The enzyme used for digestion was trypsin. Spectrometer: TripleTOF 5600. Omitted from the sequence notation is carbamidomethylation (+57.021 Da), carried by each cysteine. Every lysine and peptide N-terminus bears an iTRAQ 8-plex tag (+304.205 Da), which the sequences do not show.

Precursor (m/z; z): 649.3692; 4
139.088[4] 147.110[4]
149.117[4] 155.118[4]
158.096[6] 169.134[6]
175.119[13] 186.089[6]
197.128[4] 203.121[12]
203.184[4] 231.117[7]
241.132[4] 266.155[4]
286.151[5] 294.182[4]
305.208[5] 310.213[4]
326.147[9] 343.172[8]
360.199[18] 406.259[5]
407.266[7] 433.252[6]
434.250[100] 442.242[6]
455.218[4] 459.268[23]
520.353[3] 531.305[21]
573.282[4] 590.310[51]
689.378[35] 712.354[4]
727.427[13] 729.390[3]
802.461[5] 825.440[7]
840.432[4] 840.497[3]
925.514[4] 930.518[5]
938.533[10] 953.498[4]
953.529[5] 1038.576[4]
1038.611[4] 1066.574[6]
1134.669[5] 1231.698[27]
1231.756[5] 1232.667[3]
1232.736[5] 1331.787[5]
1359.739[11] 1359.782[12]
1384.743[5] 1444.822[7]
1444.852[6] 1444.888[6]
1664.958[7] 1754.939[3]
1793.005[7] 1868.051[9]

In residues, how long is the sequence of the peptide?
The peptide is 20 residues long.

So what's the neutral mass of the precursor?
The expression (m/z − 1.00728) × 4 evaluates to 2593.448 Da.

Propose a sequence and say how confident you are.
EPPVLITRPLEDQLVMVGQR
Probability correct: 99%

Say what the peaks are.
internal-PV-CO 169.134 | y1 175.119 | internal-GQ 186.089 | internal-PV 197.128 | internal-VM-CO 203.121 | internal-VM 231.117 | y2-NH3 286.151 | internal-PPV 294.182 | internal-PVL 310.213 | y3-NH3 343.172 | y3 360.199 | a1 406.259 | internal-PPVL 407.266 | b1 434.250 | y4-NH3 442.242 | y4 459.268 | internal-PPVLI 520.353 | b2 531.305 | y5-NH3 573.282 | y5 590.310 | y6 689.378 | b4 727.427 | y7 802.461 | b5 840.497 | y16-H2O++ 925.514 | y8 930.518 | y12 1384.743 | b12 1664.958 | y15 1754.939 | b13 1793.005 | y16 1868.051

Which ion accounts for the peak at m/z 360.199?
That peak, m/z 360.199, is y3: the last 3 residues (GQR), charge 1+.

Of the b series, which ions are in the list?
b1, b2, b4, b5, b12 and b13.

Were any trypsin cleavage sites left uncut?
No site was missed.

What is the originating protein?
Myosin binding protein C3 (MYBPC3, A0ABI7YZK1), residues 449 to 468.